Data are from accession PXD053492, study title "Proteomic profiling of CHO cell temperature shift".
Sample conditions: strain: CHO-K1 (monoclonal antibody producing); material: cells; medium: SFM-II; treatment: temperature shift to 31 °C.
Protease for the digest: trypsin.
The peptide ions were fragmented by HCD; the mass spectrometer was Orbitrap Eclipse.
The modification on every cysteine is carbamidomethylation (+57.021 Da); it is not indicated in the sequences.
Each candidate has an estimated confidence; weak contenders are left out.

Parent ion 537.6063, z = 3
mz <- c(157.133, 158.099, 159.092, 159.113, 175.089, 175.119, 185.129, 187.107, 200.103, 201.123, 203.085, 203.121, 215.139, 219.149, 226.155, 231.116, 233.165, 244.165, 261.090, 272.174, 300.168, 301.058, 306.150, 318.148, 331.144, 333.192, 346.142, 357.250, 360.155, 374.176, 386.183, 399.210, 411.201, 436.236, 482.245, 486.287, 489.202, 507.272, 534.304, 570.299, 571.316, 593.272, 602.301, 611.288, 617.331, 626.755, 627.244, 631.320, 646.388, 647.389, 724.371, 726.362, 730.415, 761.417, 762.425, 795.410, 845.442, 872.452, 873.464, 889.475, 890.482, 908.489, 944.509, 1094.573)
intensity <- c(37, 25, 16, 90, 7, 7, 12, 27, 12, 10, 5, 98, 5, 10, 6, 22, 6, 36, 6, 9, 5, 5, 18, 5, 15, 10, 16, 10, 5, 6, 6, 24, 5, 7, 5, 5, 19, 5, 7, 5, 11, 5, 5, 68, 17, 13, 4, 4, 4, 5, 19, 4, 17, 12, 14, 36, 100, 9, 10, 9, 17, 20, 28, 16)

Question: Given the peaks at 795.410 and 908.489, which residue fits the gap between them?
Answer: The two peaks differ by 113.079; this matches leucine or isoleucine (L/I), residue mass 113.084.

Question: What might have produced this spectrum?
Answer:
#1 SVMAQWLAIPDHSR (0.99)

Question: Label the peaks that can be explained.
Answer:
| m/z | ion |
|---|---|
| 159.113 | a2 |
| 611.288 | y5 |
| 795.410 | y7 |
| 187.107 | b2 |
| 399.210 | y3 |
| 908.489 | y8 |
| 724.371 | y6 |
| 306.150 | y5²⁺ |
| 890.482 | y8-H2O |
| 159.092 | immonium W |
| 1094.573 | y9 |
| 331.144 | MAQ internal |
| 175.119 | y1 |
| 386.183 | AQW internal |
| 593.272 | y5-H2O |
| 318.148 | b3 |

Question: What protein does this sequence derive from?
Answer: Enoyl-CoA delta isomerase 1, mitochondrial (LOC100773350, A0A9J7GAQ3), residues 225 to 238 (shared; other genes: 3).

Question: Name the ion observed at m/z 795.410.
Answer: At m/z 795.410 the ion is y7, which denotes the last 7 residues (AIPDHSR), charge 1+.